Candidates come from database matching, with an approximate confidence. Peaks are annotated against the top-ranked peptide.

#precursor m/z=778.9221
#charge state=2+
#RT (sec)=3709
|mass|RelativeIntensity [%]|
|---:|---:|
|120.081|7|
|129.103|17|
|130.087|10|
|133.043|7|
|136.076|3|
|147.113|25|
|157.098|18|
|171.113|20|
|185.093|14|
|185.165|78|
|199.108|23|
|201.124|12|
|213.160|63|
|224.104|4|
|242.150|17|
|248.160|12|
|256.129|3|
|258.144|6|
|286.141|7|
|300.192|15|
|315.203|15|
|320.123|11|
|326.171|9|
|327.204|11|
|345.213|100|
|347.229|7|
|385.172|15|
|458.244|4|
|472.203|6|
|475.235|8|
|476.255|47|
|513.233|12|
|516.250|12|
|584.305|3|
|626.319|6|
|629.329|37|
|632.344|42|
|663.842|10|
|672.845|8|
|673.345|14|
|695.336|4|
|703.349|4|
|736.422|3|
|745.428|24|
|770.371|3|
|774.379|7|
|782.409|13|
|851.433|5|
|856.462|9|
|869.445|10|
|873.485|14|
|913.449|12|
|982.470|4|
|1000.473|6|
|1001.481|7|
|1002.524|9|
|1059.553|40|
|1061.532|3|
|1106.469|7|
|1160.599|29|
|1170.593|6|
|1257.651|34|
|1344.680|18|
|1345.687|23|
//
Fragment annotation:
y3	345.213
a2	185.165
b2	213.160
y4	476.255
y6	632.344
y10	1059.553
y12++	629.329
y12	1257.651
y11	1160.599
y1	147.113
y7	745.428
y13 13C	1345.687
internal PT	199.108
internal LG	171.113
internal GV	157.098
y13	1344.680
y1-H2O	129.103
internal QL	242.150
internal PTGE	385.172
b3	300.192
internal SP	185.093
y8	873.485
internal LS	201.124
y2	248.160
internal PTGEQ	513.233
y3-H2O	327.204
y1-NH3	130.087
y13-H2O++	663.842
y8-NH3	856.462
y9	1002.524
y13++	672.845
internal SPT	286.141
internal PTGEQL	626.319
y4-H2O	458.244
internal PTG	256.129
Best hit: VLSPTGEQLGVMPTK - 99%
Elemental formula: C68H117N17O22S
Monoisotopic mass: 1555.8280 Da
Precursor mass error: +1.1 ppm
Protein match: Translation initiation factor IF-3 (infC, Q189N1)
Location: 18-32
Measured neutral mass: 1555.830 Da

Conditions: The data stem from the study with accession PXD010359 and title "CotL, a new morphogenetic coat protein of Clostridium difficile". The biological source of the sample is Clostridioides difficile 630. The proteins were cleaved with trypsin. Setup: Q Exactive HF, HCD.